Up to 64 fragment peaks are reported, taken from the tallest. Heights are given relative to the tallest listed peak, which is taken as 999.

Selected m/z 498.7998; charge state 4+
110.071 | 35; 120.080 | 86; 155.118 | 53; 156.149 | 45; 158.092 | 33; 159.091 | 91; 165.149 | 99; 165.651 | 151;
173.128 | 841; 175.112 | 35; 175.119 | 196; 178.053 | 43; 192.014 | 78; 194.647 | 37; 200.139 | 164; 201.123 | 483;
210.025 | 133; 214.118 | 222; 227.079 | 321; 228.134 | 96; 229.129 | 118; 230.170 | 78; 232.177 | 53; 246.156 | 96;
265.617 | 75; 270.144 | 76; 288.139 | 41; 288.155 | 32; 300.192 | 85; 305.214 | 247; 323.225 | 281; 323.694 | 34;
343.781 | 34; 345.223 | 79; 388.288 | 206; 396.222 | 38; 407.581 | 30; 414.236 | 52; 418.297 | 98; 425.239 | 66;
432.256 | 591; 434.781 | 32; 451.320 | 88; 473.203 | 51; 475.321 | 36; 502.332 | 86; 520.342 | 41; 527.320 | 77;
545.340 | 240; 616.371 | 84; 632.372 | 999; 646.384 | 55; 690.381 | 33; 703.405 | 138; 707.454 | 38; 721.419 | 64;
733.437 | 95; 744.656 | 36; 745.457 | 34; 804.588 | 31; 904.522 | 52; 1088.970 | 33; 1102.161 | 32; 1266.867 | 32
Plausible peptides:
* SLVNLGGSK[+304.2071]SISISVAR | 0.99
Calculated monoisotopic mass: 1991.1700 Da | Matched intensity: 62% | Backbone bonds with an ion: 11 of 16 | Protein: Keratin, type II cytoskeletal 1 (KRT1, P04264) | Taxon: Homo sapiens
Matched peaks: 158.092 (y1-NH3); 173.128 (a2); 175.119 (y1); 200.139 (internal NL-CO); 201.123 (b2); 214.118 (internal VN); 228.134 (internal NL); 229.129 (y2-NH3); 246.156 (y2); 270.144 (internal SIS-H2O); 288.155 (internal SIS); 300.192 (b3); 305.214 (intact tag); 345.223 (y3); 396.222 (b4-H2O); 414.236 (b4); 432.256 (y4); 502.332 (internal SK[+304.2071]-H2O); 520.342 (internal SK[+304.2071]); 527.320 (b5); 545.340 (y5); 632.372 (y6); 733.437 (y12^2); 745.457 (y7)

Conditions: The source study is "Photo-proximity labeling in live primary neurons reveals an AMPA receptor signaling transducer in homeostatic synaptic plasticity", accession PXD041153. Source species: Rattus norvegicus. Photo-proximity labeling with antibody-conjugated flavin photocatalysts was used in live primary rat neurons to biotinylate and recover proteins near the GluA1 subunit of AMPA receptors. Enriched proteins were quantified by TMT multiplexed proteomics to find interactors, leading to a calcium sensor involved in homeostatic plasticity. The sample: material: primary neurons. Enzyme: trypsin. Data acquired on Orbitrap Exploris 480. Fragments with a clear isotope pattern were recalculated as singly charged ions.